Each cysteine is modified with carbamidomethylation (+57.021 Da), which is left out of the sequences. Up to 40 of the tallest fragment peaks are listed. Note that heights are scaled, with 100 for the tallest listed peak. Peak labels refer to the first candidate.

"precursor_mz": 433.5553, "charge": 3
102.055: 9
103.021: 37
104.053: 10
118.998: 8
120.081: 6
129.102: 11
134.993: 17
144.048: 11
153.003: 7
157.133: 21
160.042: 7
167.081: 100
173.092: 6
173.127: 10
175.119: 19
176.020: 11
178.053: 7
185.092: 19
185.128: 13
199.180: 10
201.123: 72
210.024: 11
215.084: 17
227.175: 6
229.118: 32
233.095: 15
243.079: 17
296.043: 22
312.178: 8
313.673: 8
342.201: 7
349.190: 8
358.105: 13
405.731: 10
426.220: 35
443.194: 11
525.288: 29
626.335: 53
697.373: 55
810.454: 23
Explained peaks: 102.055 a(1), 104.053 imm. M, 175.119 y(1), 233.095 a(2), 243.079 b(2)-H2O, 312.178 y(2), 313.673 y(5)^2, 342.201 internal DIL, 349.190 y(6)^2, 358.105 b(3)-H2O, 405.731 y(7)^2, 426.220 y(3), 525.288 y(4), 626.335 y(5), 697.373 y(6), 810.454 y(7)
Likeliest peptide: EMDILATVNHR 99%
Molecular formula: C54H91N17O18S
Theoretical neutral mass: 1297.6449 Da
Error: -0.6 ppm
Bond coverage: 7 of 10
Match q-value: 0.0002
Source protein: Testis-specific serine/threonine-protein kinase 2 (Tssk2, O54863)
Species: Mus musculus

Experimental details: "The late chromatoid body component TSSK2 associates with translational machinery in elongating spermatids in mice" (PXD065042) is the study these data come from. This sample is of Mus musculus origin. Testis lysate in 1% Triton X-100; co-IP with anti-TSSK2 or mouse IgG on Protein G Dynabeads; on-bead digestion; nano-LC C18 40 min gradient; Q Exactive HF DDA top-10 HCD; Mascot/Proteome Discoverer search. Experimental condition: strain: C57BL/6; material: testis lysate; treatment: anti-TSSK2 immunoprecipitation; extract: co-immunoprecipitation on Protein G beads. Proteolysis was carried out with trypsin. For these measurements the instrument was Q Exactive HF and fragmentation was done by HCD.